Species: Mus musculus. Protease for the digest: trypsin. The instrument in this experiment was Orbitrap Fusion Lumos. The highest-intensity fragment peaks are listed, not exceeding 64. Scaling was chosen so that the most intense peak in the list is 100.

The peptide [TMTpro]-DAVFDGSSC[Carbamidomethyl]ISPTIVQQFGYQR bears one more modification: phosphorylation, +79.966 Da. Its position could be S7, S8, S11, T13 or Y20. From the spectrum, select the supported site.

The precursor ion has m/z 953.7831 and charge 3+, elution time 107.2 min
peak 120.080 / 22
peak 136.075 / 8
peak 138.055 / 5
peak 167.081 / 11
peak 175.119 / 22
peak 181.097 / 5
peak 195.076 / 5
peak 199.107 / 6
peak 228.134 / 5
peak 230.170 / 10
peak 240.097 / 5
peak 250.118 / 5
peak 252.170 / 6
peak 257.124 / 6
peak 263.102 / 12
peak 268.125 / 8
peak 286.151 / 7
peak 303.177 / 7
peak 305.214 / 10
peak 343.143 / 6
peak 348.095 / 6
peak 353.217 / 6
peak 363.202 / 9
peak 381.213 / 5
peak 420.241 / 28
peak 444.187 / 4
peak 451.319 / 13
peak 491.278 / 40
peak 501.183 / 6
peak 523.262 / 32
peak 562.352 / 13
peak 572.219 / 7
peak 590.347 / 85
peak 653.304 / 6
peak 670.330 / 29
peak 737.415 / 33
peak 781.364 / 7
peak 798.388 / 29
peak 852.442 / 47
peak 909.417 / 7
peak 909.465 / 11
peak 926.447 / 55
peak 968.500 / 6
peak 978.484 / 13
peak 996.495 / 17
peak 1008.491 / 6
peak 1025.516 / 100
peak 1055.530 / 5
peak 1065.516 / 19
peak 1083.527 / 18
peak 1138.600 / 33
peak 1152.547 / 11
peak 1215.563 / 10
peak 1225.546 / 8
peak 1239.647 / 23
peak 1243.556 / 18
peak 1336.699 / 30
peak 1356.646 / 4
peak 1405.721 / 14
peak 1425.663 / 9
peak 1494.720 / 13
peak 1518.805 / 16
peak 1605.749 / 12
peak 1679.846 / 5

The site of modification is S11; the peptide is [TMTpro]-DAVFDGSSC[Carbamidomethyl]IS[Phospho]PTIVQQFGYQR. The assignment to S11 agrees with y10 at 1239.647 and y11 at 1336.699, while the assignment to T13 does not. S11, not S8, is consistent with b8 at 1083.527, b9 at 1243.556 and b10 at 1356.646. Supporting ion data: b7 at 996.495, b8 at 1083.527 and b9 at 1243.556. Fit: S11, not S7.

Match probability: 99%
Marked peaks: 120.080 -> immonium F, 136.075 -> immonium Y, 175.119 -> y1, 181.097 -> int(PT-H2O), 199.107 -> int(PT), 228.134 -> int(VQ), 257.124 -> int(QQ), 263.102 -> int(FD), 286.151 -> y2-NH3, 303.177 -> y2, 305.214 -> whole tag, 420.241 -> b1, 491.278 -> b2, 523.262 -> y4, 562.352 -> a3, 590.347 -> b3, 653.304 -> y5-NH3, 670.330 -> y5, 737.415 -> b4, 781.364 -> y6-NH3, 798.388 -> y6, 852.442 -> b5, 909.417 -> y7-NH3, 909.465 -> b6, 926.447 -> y7, 968.500 -> a7, 978.484 -> b7-H2O, 996.495 -> b7, 1008.491 -> y8-NH3, 1025.516 -> y8, 1055.530 -> a8, 1065.516 -> b8-H2O, 1083.527 -> b8, 1138.600 -> y9, 1215.563 -> a9, 1225.546 -> b9-H2O, 1239.647 -> y10, 1243.556 -> b9, 1336.699 -> y11, 1356.646 -> b10, 1405.721 -> y12-H3PO4, 1425.663 -> b11-H3PO4, 1518.805 -> y13-H3PO4